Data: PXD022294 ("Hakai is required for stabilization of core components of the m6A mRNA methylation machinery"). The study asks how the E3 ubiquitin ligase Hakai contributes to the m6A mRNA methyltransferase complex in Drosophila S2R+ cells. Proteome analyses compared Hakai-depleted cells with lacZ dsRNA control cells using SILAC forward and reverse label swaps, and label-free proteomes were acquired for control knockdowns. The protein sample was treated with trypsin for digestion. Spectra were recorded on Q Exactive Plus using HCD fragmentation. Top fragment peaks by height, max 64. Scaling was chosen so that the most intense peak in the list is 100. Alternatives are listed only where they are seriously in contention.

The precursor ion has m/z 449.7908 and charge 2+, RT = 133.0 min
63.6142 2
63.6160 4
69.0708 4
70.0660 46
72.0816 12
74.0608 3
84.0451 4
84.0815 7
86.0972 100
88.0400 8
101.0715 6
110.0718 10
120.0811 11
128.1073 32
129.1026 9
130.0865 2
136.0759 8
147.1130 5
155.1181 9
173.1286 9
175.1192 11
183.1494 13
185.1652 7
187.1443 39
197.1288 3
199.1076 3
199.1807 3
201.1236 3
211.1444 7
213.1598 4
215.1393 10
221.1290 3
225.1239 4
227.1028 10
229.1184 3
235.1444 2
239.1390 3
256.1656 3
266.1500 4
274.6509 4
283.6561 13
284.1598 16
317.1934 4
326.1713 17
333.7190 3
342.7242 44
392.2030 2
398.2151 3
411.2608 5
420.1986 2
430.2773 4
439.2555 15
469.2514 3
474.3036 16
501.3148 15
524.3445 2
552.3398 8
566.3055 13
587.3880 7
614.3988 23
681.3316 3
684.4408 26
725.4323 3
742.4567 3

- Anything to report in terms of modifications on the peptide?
  Negative.

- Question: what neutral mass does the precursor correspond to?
  Neutral mass = 2 × (m/z − 1.00728) = 897.567 Da.

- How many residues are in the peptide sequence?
  Residue count: 8.

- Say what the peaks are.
  175.12 (y1 +R); 474.30 (y4 +SVL); 587.39 (y5 +L); 684.44 (y6 +P); 342.72 (y6(2+)); 215.14 (b2 +TL); 333.72 (y6-H2O(2+)); 197.13 (b2-H2O); 74.06 (a1); 187.14 (a2); 173.13 (int LS-CO); 183.15 (int LP-CO); 185.17 (int VL-CO); 201.12 (int LS); 211.14 (int LP); 213.16 (int VL); 411.26 (int LPLS); 70.07 (immonium P); 72.08 (immonium V); 86.10 (immonium L/I)

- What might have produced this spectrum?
  TLPLSVLR
Match confidence: 0.90
Also possible: none found

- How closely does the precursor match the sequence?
  +2.6 ppm, based on a calculated m/z of 449.7897.

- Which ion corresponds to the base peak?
  At m/z 86.0972 the ion is immonium L/I, which denotes the immonium ion of leucine or isoleucine.

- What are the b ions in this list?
  b2.